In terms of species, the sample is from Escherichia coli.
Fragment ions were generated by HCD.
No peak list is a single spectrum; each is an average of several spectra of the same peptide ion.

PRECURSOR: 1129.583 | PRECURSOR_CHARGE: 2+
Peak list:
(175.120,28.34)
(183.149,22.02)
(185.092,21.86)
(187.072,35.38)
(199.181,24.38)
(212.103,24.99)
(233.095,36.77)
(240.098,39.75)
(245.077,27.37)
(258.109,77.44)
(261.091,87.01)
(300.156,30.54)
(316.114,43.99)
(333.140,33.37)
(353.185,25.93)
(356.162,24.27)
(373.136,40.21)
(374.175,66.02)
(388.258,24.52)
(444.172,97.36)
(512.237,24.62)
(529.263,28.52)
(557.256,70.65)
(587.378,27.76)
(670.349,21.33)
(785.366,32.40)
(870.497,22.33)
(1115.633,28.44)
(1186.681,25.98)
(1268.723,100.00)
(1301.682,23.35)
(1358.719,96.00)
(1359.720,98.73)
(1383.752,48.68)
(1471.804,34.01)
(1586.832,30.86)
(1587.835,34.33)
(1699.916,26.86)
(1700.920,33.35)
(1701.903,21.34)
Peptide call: EMLI(+31.99)ADGIDPNELLNSLAAVK (90%)
Monoisotopic mass: 2257.1512 Da
Cleavages seen: 5 of 20
From protein: DNA-binding protein H-NS (hns, P0ACF8)
Location: 63-83
Order not fixed by the main ion series: E1-M2, I4-I8, P10-L17, A18-K21
Assignments: y4 388.258, y12 1268.723, y13 +D 1383.752, b2 +EM 261.091, b3 +L 374.175, b3-H2O 356.162, a2 233.095